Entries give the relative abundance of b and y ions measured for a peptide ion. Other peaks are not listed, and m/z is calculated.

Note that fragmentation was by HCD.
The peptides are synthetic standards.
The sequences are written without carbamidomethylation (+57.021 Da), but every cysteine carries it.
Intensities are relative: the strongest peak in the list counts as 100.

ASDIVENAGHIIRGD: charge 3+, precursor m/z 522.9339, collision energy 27
```
134.045 / 5 [y1+],
159.076 / 16 [b2+],
191.066 / 1 [y2+],
274.103 / 23 [b3+],
347.167 / 5 [y3+],
355.701 / 2 [y6++],
384.212 / 2 [y7++],
387.187 / 7 [b4+],
419.730 / 3 [y8++],
460.251 / 6 [y4+],
476.752 / 14 [y9++],
486.256 / 2 [b5+],
541.273 / 40 [y10++],
573.336 / 6 [y5+],
590.807 / 100 [y11++],
610.817 / 4 [b12++],
647.349 / 29 [y12++],
704.863 / 48 [y13++],
710.394 / 4 [y6+],
748.379 / 16 [y14++],
767.416 / 8 [y7+],
838.453 / 3 [y8+],
952.496 / 4 [y9+],
1081.538 / 5 [y10+]
```

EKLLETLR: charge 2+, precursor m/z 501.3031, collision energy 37
```
175.119 / 27 [y1+],
258.145 / 9 [b2+],
288.203 / 5 [y2+],
371.229 / 19 [b3+],
389.251 / 29 [y3+],
436.782 / 5 [y7++],
484.313 / 1 [b4+],
518.293 / 48 [y4+],
613.356 / 3 [b5+],
631.377 / 92 [y5+],
744.461 / 100 [y6+],
872.556 / 1 [y7+]
```

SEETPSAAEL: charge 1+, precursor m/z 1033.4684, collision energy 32
```
217.082 / 25 [b2+],
261.145 / 5 [y2+],
332.182 / 3 [y3+],
346.124 / 19 [b3+],
403.219 / 4 [y4+],
447.172 / 21 [b4+],
490.251 / 2 [y5+],
544.225 / 3 [b5+],
587.304 / 100 [y6+],
631.257 / 3 [b6+],
688.351 / 9 [y7+],
702.294 / 11 [b7+],
773.331 / 12 [b8+],
902.374 / 5 [b9+]
```

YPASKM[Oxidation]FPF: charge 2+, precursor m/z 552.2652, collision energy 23
```
166.086 / 20 [y1+],
261.123 / 15 [b2+],
263.139 / 38 [y2+],
332.160 / 7 [b3+],
410.207 / 4 [y3+],
419.193 / 2 [b4+],
421.199 / 2 [b7++],
422.207 / 3 [y7++],
469.726 / 21 [b8++],
470.733 / 100 [y8++],
772.370 / 12 [y6+],
841.391 / 31 [b7+],
843.407 / 33 [y7+],
938.444 / 5 [b8+],
940.460 / 11 [y8+]
```

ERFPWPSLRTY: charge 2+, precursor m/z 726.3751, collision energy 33
```
182.081 / 11 [y1+],
283.129 / 13 [y2+],
286.151 / 50 [b2+],
407.206 / 3 [b6++],
433.219 / 20 [b3+],
439.230 / 4 [y3+],
450.722 / 2 [b7++],
461.743 / 2 [y7++],
510.269 / 7 [y8++],
530.272 / 3 [b4+],
552.314 / 4 [y4+],
583.803 / 8 [y9++],
585.314 / 40 [b9++],
635.838 / 20 [b10++],
639.346 / 6 [y5+],
661.854 / 100 [y10++],
716.352 / 45 [b5+],
736.399 / 76 [y6+],
813.404 / 1 [b6+],
900.436 / 12 [b7+],
922.478 / 13 [y7+],
1013.520 / 11 [b8+],
1019.531 / 81 [y8+],
1166.599 / 44 [y9+]
```